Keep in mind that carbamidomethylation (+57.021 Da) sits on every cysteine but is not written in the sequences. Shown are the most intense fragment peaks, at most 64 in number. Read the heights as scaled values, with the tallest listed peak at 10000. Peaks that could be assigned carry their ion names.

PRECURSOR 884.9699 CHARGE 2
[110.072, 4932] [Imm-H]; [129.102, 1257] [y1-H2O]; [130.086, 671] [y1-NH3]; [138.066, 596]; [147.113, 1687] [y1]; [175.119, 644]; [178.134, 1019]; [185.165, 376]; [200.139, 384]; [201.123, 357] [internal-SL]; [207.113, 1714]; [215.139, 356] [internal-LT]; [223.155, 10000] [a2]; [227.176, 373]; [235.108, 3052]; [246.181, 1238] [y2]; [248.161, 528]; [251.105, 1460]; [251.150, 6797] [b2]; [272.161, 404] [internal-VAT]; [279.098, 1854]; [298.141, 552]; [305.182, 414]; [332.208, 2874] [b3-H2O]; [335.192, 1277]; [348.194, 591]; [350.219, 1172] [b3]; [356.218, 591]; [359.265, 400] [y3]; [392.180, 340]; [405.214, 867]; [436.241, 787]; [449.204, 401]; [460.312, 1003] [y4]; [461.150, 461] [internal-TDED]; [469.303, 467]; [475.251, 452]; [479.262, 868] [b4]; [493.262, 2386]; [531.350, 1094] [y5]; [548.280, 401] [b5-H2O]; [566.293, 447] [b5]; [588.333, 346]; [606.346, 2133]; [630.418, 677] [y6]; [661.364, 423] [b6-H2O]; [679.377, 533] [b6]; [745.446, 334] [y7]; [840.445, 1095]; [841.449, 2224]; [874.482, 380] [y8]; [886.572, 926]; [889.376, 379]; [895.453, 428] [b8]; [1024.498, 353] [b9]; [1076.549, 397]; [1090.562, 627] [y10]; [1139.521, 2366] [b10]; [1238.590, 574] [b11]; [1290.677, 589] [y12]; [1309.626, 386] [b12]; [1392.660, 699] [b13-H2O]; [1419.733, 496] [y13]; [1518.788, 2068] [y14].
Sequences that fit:
  HIVESLTDEDVATIVK | 99%
Elemental formula: C77H129N19O28
Theoretical neutral mass: 1767.9254 Da
Precursor mass error: -0.1 ppm
Bond coverage: 13 of 15
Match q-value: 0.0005
Precursor neutral mass: 1767.925 Da

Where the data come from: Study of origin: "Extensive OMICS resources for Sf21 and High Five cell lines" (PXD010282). The study's record names Spodoptera frugiperda and Trichoplusia ni. Experimental condition: strain: Sf21; material: cells; extract: tryptic peptides, high pH reversed-phase prefractionated; method: MaxQuant Andromeda peak list, HCD FTMS. Proteins were proteolysed with trypsin. Peaks come from MaxQuant's processed lists, in which most multiply charged fragments are given as 1+.